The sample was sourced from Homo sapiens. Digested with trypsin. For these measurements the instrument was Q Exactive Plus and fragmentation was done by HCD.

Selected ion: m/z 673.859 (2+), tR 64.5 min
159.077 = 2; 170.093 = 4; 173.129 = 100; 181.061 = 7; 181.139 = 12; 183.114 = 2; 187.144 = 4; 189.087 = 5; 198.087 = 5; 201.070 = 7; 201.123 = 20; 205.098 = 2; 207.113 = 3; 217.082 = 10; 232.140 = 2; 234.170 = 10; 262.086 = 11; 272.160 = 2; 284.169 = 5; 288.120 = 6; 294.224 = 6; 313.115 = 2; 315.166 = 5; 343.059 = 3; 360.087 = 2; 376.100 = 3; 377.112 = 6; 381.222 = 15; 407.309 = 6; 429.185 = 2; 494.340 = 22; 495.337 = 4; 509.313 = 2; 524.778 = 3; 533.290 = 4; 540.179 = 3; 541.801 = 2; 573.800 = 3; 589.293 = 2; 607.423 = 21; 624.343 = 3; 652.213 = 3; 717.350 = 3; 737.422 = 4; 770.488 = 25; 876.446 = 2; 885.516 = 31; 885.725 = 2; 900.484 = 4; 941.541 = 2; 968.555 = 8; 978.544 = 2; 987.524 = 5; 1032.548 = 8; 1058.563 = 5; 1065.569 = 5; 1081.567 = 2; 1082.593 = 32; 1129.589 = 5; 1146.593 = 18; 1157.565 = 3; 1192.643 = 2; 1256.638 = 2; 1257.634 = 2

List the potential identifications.
1. TVNM[Oxidation]DYLSLLR[Label:13C(6)] (confidence 99%)

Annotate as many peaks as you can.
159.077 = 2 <n/a>; 170.093 = 4 <n/a>; 173.129 = 100 <a2>; 181.061 = 7 <n/a>; 181.139 = 12 <y1>; 183.114 = 2 <b2-H2O>; 187.144 = 4 <n/a>; 189.087 = 5 <n/a>; 198.087 = 5 <n/a>; 201.070 = 7 <n/a>; 201.123 = 20 <b2>; 205.098 = 2 <n/a>; 207.113 = 3 <n/a>; 217.082 = 10 <n/a>; 232.140 = 2 <n/a>; 234.170 = 10 <n/a>; 262.086 = 11 <internal NM[Oxidation]>; 272.160 = 2 <n/a>; 284.169 = 5 <n/a>; 288.120 = 6 <n/a>; 294.224 = 6 <y2>; 313.115 = 2 <n/a>; 315.166 = 5 <b3>; 343.059 = 3 <n/a>; 360.087 = 2 <n/a>; 376.100 = 3 <n/a>; 377.112 = 6 <internal NM[Oxidation]D>; 381.222 = 15 <n/a>; 407.309 = 6 <y3>; 429.185 = 2 <n/a>; 494.340 = 22 <y4>; 495.337 = 4 <n/a>; 509.313 = 2 <n/a>; 524.778 = 3 <n/a>; 533.290 = 4 <n/a>; 540.179 = 3 <internal NM[Oxidation]DY>; 541.801 = 2 <y9-CH4SO²⁺>; 573.800 = 3 <y9²⁺>; 589.293 = 2 <n/a>; 607.423 = 21 <y5>; 624.343 = 3 <n/a>; 652.213 = 3 <n/a>; 717.350 = 3 <n/a>; 737.422 = 4 <n/a>; 770.488 = 25 <y6>; 876.446 = 2 <n/a>; 885.516 = 31 <y7>; 885.725 = 2 <n/a>; 900.484 = 4 <n/a>; 941.541 = 2 <n/a>; 968.555 = 8 <y8-CH4SO>; 978.544 = 2 <n/a>; 987.524 = 5 <n/a>; 1032.548 = 8 <y8>; 1058.563 = 5 <n/a>; 1065.569 = 5 <n/a>; 1081.567 = 2 <n/a>; 1082.593 = 32 <y9-CH4SO>; 1129.589 = 5 <n/a>; 1146.593 = 18 <y9>; 1157.565 = 3 <n/a>; 1192.643 = 2 <n/a>; 1256.638 = 2 <n/a>; 1257.634 = 2 <n/a>

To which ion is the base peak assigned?
Peak m/z 173.129 -> a2: the first 2 residues (TV), charge 1+, minus CO.